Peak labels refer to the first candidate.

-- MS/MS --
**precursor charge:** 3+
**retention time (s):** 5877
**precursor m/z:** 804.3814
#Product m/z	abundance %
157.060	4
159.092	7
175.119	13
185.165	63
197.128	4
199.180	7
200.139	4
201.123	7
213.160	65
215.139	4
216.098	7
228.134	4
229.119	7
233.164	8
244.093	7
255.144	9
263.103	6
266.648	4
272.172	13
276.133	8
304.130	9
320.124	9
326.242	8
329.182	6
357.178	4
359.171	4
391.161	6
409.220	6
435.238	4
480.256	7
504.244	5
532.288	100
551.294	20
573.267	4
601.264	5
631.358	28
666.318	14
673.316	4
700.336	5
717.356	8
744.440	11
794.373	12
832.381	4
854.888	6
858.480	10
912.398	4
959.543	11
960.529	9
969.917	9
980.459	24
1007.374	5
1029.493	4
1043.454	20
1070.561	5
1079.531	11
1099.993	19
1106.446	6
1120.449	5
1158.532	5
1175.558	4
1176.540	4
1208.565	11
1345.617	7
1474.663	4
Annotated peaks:
159.092 imm. W
175.119 y1
185.165 a2
201.123 int EV-CO
213.160 b2
216.098 int QD-CO
229.119 int EV
244.093 int QD
326.242 b3
409.220 y3
480.256 y4
551.294 y5
666.318 y6
673.316 y11^2+
794.373 y7
854.888 y14^2+
912.398 y15^2+
969.917 y16^2+
980.459 y8
1043.454 y17^2+
1079.531 y9
1099.993 y18^2+
1208.565 y10
1345.617 y11
1474.663 y12
Top hit: VLIFDDSFEHEVWQDAASFR
Reliability: very strong
Modified residues: none
Chemical formula: C111H155N27O34
Matched intensity: 51%
Bonds covered: 16 of 19
Taxon: Bos taurus
Order not shown by the fragments: V1-L2, S7-F8, S18-F19
Probably mixed in: FDGALNVDLTEFQTNLVPYPR, 3+, precursor 803.74. Ions: b2 263.103, y2 272.172, b3 320.124, b4 391.161, b5 504.244, y4 532.288, y5 631.358, b7 717.356, y6 744.440, b8 832.381, y7 858.480, b11 1175.558

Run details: The sample was prepared from Bos taurus. Experimental condition: material: anterior pituitary; time: 21 weeks of age. The digestion used trypsin. Measured on Q Exactive HF (HCD).